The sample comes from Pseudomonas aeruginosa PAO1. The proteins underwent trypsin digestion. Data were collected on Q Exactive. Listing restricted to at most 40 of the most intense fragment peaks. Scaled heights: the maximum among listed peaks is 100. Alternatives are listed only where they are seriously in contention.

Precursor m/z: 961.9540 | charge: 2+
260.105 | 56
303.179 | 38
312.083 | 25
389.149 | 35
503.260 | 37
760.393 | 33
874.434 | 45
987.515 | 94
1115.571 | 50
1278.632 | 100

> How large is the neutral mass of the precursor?
Evaluating 2 × (m/z − 1.00728) gives 1921.893 Da.

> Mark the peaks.
303.179 is y2 | 503.260 is y4 | 760.393 is y7 | 874.434 is y8 | 987.515 is y9 | 1115.571 is y10 | 1278.632 is y11 | 260.105 is b2 | 389.149 is b3

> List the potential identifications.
{"MQEQQYQLNSAVAEQR": "secure, 99%"}

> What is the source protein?
Uncharacterized protein PA2604 (PA2604, Q03268), residues 1 to 16.

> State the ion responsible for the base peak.
mz=1278.632; ion=y11; description=the last 11 residues (YQLNSAVAEQR), charge 1+

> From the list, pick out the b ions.
b2 and b3.

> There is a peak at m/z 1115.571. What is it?
Peak m/z 1115.571 -> y10: the last 10 residues (QLNSAVAEQR), charge 1+.